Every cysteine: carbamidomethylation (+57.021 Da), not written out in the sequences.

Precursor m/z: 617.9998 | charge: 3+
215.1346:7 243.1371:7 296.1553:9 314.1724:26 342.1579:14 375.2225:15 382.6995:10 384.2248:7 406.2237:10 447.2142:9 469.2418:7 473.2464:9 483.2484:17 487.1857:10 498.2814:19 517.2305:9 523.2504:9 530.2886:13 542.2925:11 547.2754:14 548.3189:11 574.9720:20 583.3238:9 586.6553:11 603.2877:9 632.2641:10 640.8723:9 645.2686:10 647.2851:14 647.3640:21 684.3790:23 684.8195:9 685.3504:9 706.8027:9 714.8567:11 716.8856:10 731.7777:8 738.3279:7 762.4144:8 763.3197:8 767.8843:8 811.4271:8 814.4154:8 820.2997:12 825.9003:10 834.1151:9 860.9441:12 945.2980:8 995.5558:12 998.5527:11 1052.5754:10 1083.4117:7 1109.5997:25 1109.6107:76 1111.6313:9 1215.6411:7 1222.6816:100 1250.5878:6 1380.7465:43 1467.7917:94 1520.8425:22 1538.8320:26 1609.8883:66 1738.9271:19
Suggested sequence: LEAASSALGGPTLTHAVTR [0.99]
Molecular formula: C79H134N24O27 | Protein match: Ubiquitin carboxyl-terminal hydrolase 24 (Usp24, B1AY13) | Neutral mass: 1850.978 Da | Order not fixed by the main ion series: P11-L13, H15-R19
Peak identities: y5 at 583.3238, y6 at 684.3790, y9 at 995.5558, y9(2+) at 498.2814, y10 at 1052.5754, y11 at 1109.6107, y12 at 1222.6816, y13(2+) at 647.3640, y14 at 1380.7465, y15 at 1467.7917, y16 at 1538.8320, y17 at 1609.8883, y18 at 1738.9271, b2 at 243.1371, b3 at 314.1724, y16-H2O at 1520.8425, y18-H2O(2+) at 860.9441, b3-H2O at 296.1553

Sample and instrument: Sample organism: Mus musculus. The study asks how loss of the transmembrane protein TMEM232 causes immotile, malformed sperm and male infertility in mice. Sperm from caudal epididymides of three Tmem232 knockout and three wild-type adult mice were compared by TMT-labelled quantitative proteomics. Sample details: material: sperm from caudal epididymis; time: 8 weeks old; multiplexed genotypes: Tmem232 knockout and wild type. Proteolysis was carried out with trypsin. Tandem mass spectra were obtained on timsTOF Pro. Note that fragments of known charge are reported as if singly charged.